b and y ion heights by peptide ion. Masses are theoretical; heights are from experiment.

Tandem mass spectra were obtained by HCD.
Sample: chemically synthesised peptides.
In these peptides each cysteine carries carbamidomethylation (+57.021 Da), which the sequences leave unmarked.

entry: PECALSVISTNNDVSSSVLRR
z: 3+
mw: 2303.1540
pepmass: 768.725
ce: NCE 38
mz_values: [175.119, 227.103, 331.220, 387.133, 402.738, 444.304, 452.272, 458.170, 509.786, 566.807, 571.254, 623.829, 658.286, 674.352, 717.437, 717.868, 774.410, 804.469, 823.945, 867.461, 903.537, 924.003, 959.521, 1018.564, 1039.537, 1104.058, 1132.607, 1347.698, 1434.729]
intensity_values: [677, 999, 20, 911, 27, 21, 633, 424, 30, 52, 122, 90, 27, 140, 32, 411, 543, 110, 345, 914, 342, 449, 325, 24, 459, 229, 27, 30, 29]
label: ["y1", "b2", "y2", "b3", "y7²⁺", "y3", "y8²⁺", "b4", "y9²⁺", "y10²⁺", "b5", "y11²⁺", "b6", "y12²⁺", "y6", "y13²⁺", "y14²⁺", "y7", "y15²⁺", "y16²⁺", "y8", "y17²⁺", "y18²⁺", "y9", "y19²⁺", "y20²⁺", "y10", "y12", "y13"]

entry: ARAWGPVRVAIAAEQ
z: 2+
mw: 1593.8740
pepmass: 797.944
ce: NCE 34
mz_values: [147.076, 228.146, 276.119, 299.183, 347.156, 369.706, 418.193, 447.756, 485.262, 531.277, 532.809, 542.283, 589.351, 624.870, 660.388, 724.910, 738.405, 762.426, 857.484, 1053.605, 1110.627, 1296.706, 1367.743]
intensity_values: [679, 324, 141, 106, 95, 25, 82, 199, 81, 28, 149, 82, 137, 231, 188, 999, 95, 89, 48, 108, 315, 195, 472]
label: ["y1", "b2", "y2", "b3", "y3", "b7²⁺", "y4", "b8²⁺", "b4", "y5", "b10²⁺", "b5", "b11²⁺", "b12²⁺", "b13²⁺", "b14²⁺", "b7", "y14²⁺", "y8", "y10", "y11", "y12", "y13"]

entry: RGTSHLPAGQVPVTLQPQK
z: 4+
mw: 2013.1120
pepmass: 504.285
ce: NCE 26
mz_values: [147.113, 186.616, 250.645, 270.138, 275.171, 307.187, 315.178, 326.680, 335.846, 357.711, 368.868, 372.224, 375.206, 401.219, 402.210, 407.245, 410.725, 434.242, 439.236, 455.771, 467.925, 500.283, 503.265, 552.799, 601.325, 613.367, 650.860, 652.353, 681.891, 701.383, 714.414, 757.926, 813.483, 820.442, 821.955, 877.464, 910.536, 1005.522, 1009.604, 1104.591]
intensity_values: [15, 1, 1, 27, 6, 9, 1, 48, 37, 24, 28, 161, 12, 32, 4, 1, 42, 3, 75, 393, 23, 58, 999, 680, 12, 55, 41, 101, 12, 17, 223, 2, 51, 1, 3, 9, 149, 12, 2, 9]
label: ["y1", "y3²⁺", "y4²⁺", "b5²⁺", "y2", "y5²⁺", "b3", "b6²⁺", "b10³⁺", "y6²⁺", "b11³⁺", "y3", "b7²⁺", "b12³⁺", "b4", "y7²⁺", "b8²⁺", "b13³⁺", "b9²⁺", "y8²⁺", "b14³⁺", "y4", "b10²⁺", "b11²⁺", "b12²⁺", "y5", "b13²⁺", "b6", "y13²⁺", "b14²⁺", "y6", "b15²⁺", "y7", "b8", "b16²⁺", "b9", "y8", "b10", "y9", "b11"]

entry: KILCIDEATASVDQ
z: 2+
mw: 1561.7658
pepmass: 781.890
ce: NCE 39
mz_values: [147.076, 242.186, 262.103, 355.270, 361.172, 436.731, 448.204, 515.301, 522.773, 628.385, 743.412, 872.455, 943.492, 1044.539, 1115.577, 1202.609]
intensity_values: [786, 49, 999, 126, 34, 19, 17, 102, 36, 102, 156, 132, 136, 54, 24, 13]
label: ["y1", "b2", "y2", "b3", "y3", "b7²⁺", "y4", "b4", "b9²⁺", "b5", "b6", "b7", "b8", "b9", "b10", "b11"]

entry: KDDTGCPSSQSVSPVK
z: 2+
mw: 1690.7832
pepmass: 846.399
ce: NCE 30
mz_values: [147.113, 244.129, 343.234, 359.156, 430.266, 517.225, 616.366, 677.256, 1015.542, 1175.573, 1232.594, 1262.532, 1333.642, 1349.564, 1448.669, 1545.685, 1563.696]
intensity_values: [155, 49, 437, 194, 313, 30, 104, 375, 999, 144, 241, 150, 188, 307, 117, 110, 152]
label: ["y1", "b2", "y3", "b3", "y4", "b5", "y6", "b6", "y10", "y11", "y12", "b12", "y13", "b13", "y14", "b15", "y15"]

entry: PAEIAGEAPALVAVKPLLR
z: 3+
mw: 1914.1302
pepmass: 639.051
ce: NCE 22
mz_values: [169.097, 175.119, 298.140, 398.774, 411.224, 448.308, 482.261, 498.340, 539.282, 588.895, 624.414, 626.435, 668.325, 688.935, 717.446, 739.362, 752.964, 796.540, 809.506, 874.027, 907.452, 909.546]
intensity_values: [178, 23, 327, 27, 353, 26, 340, 45, 34, 99, 125, 34, 42, 105, 999, 37, 789, 41, 272, 205, 22, 55]
label: ["b2", "y1", "b3", "y7²⁺", "b4", "y8²⁺", "b5", "y4", "b6", "y11²⁺", "y12²⁺", "y5", "b7", "y13²⁺", "y14²⁺", "b8", "y15²⁺", "y7", "y16²⁺", "y17²⁺", "b10", "y18²⁺"]

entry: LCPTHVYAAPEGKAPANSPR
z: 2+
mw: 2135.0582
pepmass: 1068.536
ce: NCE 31
mz_values: [272.172, 274.122, 609.281, 620.295, 641.337, 708.350, 712.374, 832.929, 871.413, 897.490, 931.979, 942.450, 1011.994, 1013.487, 1123.585, 1194.623, 1265.660, 1428.723, 1527.791, 1664.850]
intensity_values: [106, 197, 241, 89, 212, 446, 195, 169, 203, 143, 462, 175, 172, 181, 999, 372, 464, 709, 293, 97]
label: ["y2", "b2", "b5", "b11²⁺", "y6", "b6", "y7", "y16²⁺", "b7", "y9", "y18²⁺", "b8", "y19²⁺", "b9", "y11", "y12", "y13", "y14", "y15", "y16"]

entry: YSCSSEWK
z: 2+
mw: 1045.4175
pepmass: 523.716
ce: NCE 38
mz_values: [147.113, 251.103, 333.192, 462.235, 549.267, 636.299, 796.329, 883.361]
intensity_values: [680, 178, 999, 109, 252, 474, 484, 625]
label: ["y1", "b2", "y2", "y3", "y4", "y5", "y6", "y7"]

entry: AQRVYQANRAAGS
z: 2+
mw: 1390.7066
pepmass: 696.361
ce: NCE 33
mz_values: [200.103, 356.204, 544.291, 575.290, 579.810, 596.813, 618.336, 643.839, 646.327, 746.394, 774.385, 937.449, 1036.517]
intensity_values: [514, 434, 999, 260, 264, 325, 219, 464, 357, 514, 452, 873, 940]
label: ["b2", "b3", "b9²⁺", "y6", "b10²⁺", "y11²⁺", "b5", "b12²⁺", "y7", "b6", "y8", "y9", "y10"]

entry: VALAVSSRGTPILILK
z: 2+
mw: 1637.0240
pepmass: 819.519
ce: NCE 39
mz_values: [147.113, 171.113, 260.197, 284.197, 355.234, 373.281, 421.248, 454.302, 471.772, 486.365, 520.298, 541.334, 576.840, 633.382, 696.502, 784.468, 841.489, 942.537, 1097.704, 1152.674, 1184.736, 1265.758, 1283.805, 1354.842, 1378.842, 1467.926, 1491.926]
intensity_values: [918, 625, 843, 538, 441, 190, 38, 125, 137, 103, 166, 35, 42, 19, 58, 189, 117, 710, 21, 999, 124, 979, 90, 104, 244, 37, 47]
label: ["y1", "b2", "y2", "b3", "b4", "y3", "b9²⁺", "b5", "b10²⁺", "y4", "b11²⁺", "b6", "b12²⁺", "b13²⁺", "y6", "b8", "b9", "b10", "y10", "b12", "y11", "b13", "y12", "y13", "b14", "y14", "b15"]

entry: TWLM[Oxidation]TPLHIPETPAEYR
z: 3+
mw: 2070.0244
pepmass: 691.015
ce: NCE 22
mz_values: [175.119, 288.134, 318.161, 338.182, 368.685, 401.218, 481.733, 498.752, 538.275, 548.254, 555.294, 603.821, 606.804, 635.315, 649.301, 663.346, 668.342, 711.872, 718.866, 736.362, 762.396, 802.911, 835.914, 859.438, 865.405, 867.432, 892.456, 962.458, 985.496, 996.497, 1075.542, 1109.581, 1335.677, 1436.724]
intensity_values: [10, 588, 29, 42, 5, 94, 183, 114, 34, 54, 187, 4, 22, 65, 23, 11, 22, 144, 31, 25, 169, 4, 340, 10, 19, 11, 999, 337, 15, 19, 18, 51, 5, 6]
label: ["y1", "b2", "y5²⁺", "y2", "y6²⁺", "b3", "y8²⁺", "b8²⁺", "y9²⁺", "b4", "b9²⁺", "b10²⁺", "y10²⁺", "y5", "b5", "y11²⁺", "b11²⁺", "y12²⁺", "b12²⁺", "y6", "y13²⁺", "b14²⁺", "y14²⁺", "b7", "y7", "b15²⁺", "y15²⁺", "y8", "y16²⁺", "b8", "y9", "b9", "b11", "b12"]

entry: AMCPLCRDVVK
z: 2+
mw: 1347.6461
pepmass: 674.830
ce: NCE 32
mz_values: [147.113, 203.085, 246.181, 345.250, 363.116, 445.250, 460.277, 493.776, 502.709, 552.243, 573.792, 601.778, 616.378, 639.312, 776.408, 889.492, 986.545, 1004.411, 1103.479, 1146.576, 1202.548]
intensity_values: [559, 194, 216, 92, 308, 11, 13, 314, 46, 63, 606, 16, 45, 130, 126, 64, 999, 232, 226, 254, 211]
label: ["y1", "b2", "y2", "y3", "b3", "y7²⁺", "y4", "y8²⁺", "b8²⁺", "b9²⁺", "y9²⁺", "b10²⁺", "y5", "y10²⁺", "y6", "y7", "y8", "b8", "b9", "y9", "b10"]

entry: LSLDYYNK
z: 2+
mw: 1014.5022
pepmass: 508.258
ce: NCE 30
mz_values: [147.113, 201.123, 261.156, 408.200, 424.219, 429.234, 451.716, 587.282, 702.309, 815.393, 902.425]
intensity_values: [80, 564, 382, 46, 305, 46, 7, 434, 643, 754, 999]
label: ["y1", "b2", "y2", "y6²⁺", "y3", "b4", "y7²⁺", "y4", "y5", "y6", "y7"]

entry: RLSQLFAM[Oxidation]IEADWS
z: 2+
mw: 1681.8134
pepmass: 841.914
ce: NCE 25
mz_values: [292.129, 485.283, 598.367, 603.321, 638.840, 696.353, 745.436, 789.393, 816.473, 963.508, 1076.592, 1205.635, 1276.672, 1391.699]
intensity_values: [153, 119, 144, 259, 111, 202, 210, 266, 183, 278, 156, 134, 277, 999]
label: ["y2", "b4", "b5", "b10²⁺", "b11²⁺", "b12²⁺", "b6", "b13²⁺", "b7", "b8", "b9", "b10", "b11", "b12"]